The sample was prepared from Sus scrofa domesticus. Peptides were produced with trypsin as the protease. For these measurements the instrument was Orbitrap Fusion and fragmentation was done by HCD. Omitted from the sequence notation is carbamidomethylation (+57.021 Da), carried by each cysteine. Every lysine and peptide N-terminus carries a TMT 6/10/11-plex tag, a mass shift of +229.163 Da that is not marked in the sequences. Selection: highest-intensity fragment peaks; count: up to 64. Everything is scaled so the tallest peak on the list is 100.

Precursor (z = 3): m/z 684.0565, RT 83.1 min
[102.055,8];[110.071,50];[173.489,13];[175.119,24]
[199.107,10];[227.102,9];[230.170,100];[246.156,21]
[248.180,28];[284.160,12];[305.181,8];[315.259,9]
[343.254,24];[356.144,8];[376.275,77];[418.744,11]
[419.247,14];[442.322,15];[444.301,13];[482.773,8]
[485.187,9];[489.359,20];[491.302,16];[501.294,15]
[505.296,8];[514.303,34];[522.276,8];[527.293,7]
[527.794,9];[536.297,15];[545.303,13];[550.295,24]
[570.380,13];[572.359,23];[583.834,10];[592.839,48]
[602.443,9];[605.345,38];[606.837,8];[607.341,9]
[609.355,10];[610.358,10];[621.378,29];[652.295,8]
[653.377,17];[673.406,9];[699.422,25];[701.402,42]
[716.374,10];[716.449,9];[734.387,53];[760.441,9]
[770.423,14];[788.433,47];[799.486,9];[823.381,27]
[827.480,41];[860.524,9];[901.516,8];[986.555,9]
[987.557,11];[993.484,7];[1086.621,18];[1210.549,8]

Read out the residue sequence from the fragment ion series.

Precursor: m/z 684.0565; charge: 3+; neutral mass: 2049.148 Da.

With water plus a proton (19.018) as the starting point, the y ladder from the C-terminus reads:
y1 376.275: +357.257 = K(+229.16)
y2 489.359: +113.084 = L/I
y3 602.443: +113.084 = L/I
y5 860.524: +258.081 = a gap consistent with E + E
y7 1086.621: +226.097 = a gap (could be E + P, in either order)
Spacing between the final y ion and MH+: 963.53 = a gap of unknown composition

Beginning at a proton (1.007), read the b ions from the N-terminus:
b1 343.254: +342.247 = L/I with the terminal +229.16
b2 442.322: +99.068 = V
b3 570.380: +128.058 = Q
b4 699.422: +129.042 = E
b5 827.480: +128.058 = Q

Between the cleavages of b 827.480 and y 1086.621, by the precursor mass: 137.06 = H

These steps get as far as LVQEQH(226.097 Da)(258.081 Da)LLK, leaving the gaps open. Mass does not tell L from I, so L stands for either.

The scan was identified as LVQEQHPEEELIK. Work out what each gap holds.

PE accounts for the 226.097 gap (calc. 226.095).
EE accounts for the 258.081 gap (calc. 258.085).
Whole peptide: calculated 2049.151 Da, measured 2049.148.

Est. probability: 99%
Assignments:
102.055: immonium E
110.071: immonium H
230.170: cleaved tag
315.259: a1
343.254: b1
356.144: internal-PEE
376.275: y1
442.322: b2
482.773: b6++
485.187: internal-PEEE
489.359: y2
570.380: b3
602.443: y3
699.422: b4
799.486: a5
827.480: b5
860.524: y5
1086.621: y7